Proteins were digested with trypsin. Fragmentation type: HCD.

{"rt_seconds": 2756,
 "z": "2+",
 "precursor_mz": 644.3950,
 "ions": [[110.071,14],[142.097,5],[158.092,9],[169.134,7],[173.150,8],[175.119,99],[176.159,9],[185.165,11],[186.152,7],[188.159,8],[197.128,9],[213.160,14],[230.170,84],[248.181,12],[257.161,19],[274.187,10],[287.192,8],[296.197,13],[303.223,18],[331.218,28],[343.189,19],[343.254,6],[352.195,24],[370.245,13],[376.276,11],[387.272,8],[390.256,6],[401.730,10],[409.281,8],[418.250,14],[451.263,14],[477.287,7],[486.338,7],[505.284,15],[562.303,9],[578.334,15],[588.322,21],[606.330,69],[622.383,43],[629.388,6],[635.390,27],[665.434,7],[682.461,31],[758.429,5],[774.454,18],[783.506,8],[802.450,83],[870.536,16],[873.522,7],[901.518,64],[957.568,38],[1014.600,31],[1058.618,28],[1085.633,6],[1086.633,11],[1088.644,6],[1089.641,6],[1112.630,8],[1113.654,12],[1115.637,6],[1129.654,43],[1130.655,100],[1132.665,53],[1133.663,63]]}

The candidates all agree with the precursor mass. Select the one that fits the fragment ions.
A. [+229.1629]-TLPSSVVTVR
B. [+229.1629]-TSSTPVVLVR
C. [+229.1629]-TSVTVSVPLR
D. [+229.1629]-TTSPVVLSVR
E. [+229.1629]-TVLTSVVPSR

Chosen: B ([+229.1629]-TSSTPVVLVR). Matched b and y ions per candidate: 7 for A, 15 for B, 6 for C, 7 for D and 4 for E.

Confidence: secure, 99%
Peaks accounted for: 158.092 (y1-17), 169.134 (internal-PV-28), 175.119 (y1), 185.165 (internal-VL-28), 197.128 (internal-PV), 213.160 (internal-VL), 230.170 (tag ion), 257.161 (y2-17), 274.187 (y2), 296.197 (internal-PVV), 303.223 (a1), 331.218 (b1), 370.245 (y3-17), 387.272 (y3), 390.256 (a2), 409.281 (internal-PVVL), 418.250 (b2), 477.287 (a3), 486.338 (y4), 505.284 (b3), 578.334 (a4), 588.322 (b4-18), 606.330 (b4), 635.390 (prec-18^2), 665.434 (y6-17), 682.461 (y6), 774.454 (a6), 783.506 (y7), 802.450 (b6), 870.536 (y8), 873.522 (a7), 901.518 (b7), 957.568 (y9), 1014.600 (b8)